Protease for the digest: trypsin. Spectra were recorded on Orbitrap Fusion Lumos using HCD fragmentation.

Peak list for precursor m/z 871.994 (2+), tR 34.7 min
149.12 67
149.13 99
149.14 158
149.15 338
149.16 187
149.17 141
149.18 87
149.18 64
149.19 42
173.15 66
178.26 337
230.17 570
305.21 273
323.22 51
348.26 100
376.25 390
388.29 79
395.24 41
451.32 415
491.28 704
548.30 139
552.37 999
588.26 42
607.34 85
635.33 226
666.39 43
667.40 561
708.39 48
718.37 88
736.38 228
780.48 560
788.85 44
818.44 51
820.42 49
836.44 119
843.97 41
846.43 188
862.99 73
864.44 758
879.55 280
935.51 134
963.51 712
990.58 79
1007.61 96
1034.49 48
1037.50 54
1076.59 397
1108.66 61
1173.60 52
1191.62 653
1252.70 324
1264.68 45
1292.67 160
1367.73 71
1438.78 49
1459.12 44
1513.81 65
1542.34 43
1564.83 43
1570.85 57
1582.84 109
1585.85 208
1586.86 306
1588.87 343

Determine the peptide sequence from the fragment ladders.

The precursor at m/z 871.994, charge 2+, has a neutral mass of 1741.973 Da.

Take water plus a proton (19.018) as the start and read the y series from the C-terminus:
y1 451.32: +432.30 = K(+304.21)
y2 552.37: +101.05 = T
y3 667.40: +115.03 = D
y4 780.48: +113.08 = L/I
y5 879.55: +99.07 = V
y6 1007.61: +128.06 = Q
y7 1108.66: +101.05 = T
y9 1252.70: +144.04 = a gap that may be G + S (this step gives no order)
y10 1367.73: +115.03 = D
Gap between the last y ion and the whole peptide (MH+): 375.25 = A with the terminal +304.21

b series, N-terminal end first, starting from the mass of a proton (1.007):
b1 376.25: +375.24 = A with the terminal +304.21
b2 491.28: +115.03 = D
b3 548.30: +57.02 = G
b4 635.33: +87.03 = S
b5 736.38: +101.05 = T
b6 864.44: +128.06 = Q
b7 963.51: +99.07 = V
b8 1076.59: +113.08 = L/I
b9 1191.62: +115.03 = D
b10 1292.67: +101.05 = T
(MH+ - H2O) less the final b ion: 432.30 = K(+304.21)

The peptide [+304.2071]-ADGSTQVIDTK[+304.2071] is the match, with a theoretical mass of 1741.971 Da. Telling L from I takes more than these masses.

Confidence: 0.99
Interpreted peaks: 305.21 intact tag, 348.26 a1, 376.25 b1, 451.32 y1, 491.28 b2, 548.30 b3, 552.37 y2, 607.34 a4, 635.33 b4, 667.40 y3, 708.39 a5, 718.37 b5-H2O, 736.38 b5, 780.48 y4, 836.44 a6, 846.43 b6-H2O, 862.99 precursor-H2O 2+, 864.44 b6, 879.55 y5, 935.51 a7, 963.51 b7, 990.58 y6-NH3, 1007.61 y6, 1076.59 b8, 1108.66 y7, 1173.60 b9-H2O, 1191.62 b9, 1252.70 y9, 1264.68 a10, 1292.67 b10, 1367.73 y10